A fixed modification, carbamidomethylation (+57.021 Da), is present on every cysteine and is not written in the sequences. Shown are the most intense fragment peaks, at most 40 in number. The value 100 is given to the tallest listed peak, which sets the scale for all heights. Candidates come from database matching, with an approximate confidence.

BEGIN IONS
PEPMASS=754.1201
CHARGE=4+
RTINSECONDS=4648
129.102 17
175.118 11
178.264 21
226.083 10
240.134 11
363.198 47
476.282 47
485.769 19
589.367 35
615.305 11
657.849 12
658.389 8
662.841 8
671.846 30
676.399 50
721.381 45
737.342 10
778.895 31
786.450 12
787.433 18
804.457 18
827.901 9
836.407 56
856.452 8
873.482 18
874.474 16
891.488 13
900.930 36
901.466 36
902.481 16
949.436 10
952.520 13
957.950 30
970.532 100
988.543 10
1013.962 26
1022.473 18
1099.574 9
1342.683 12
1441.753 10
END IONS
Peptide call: unidentified
Measured neutral mass: 3012.451 Da

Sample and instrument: The sample under study is from Saccharomyces cerevisiae. Conditions of this sample: material: recombinant full-length Sgo1 with condensin holo-complex; treatment: BS3 crosslinking; extract: gel band, GluC then trypsin digest. Protein digestion was performed with trypsin. Mass spectrometer: Orbitrap Fusion Lumos.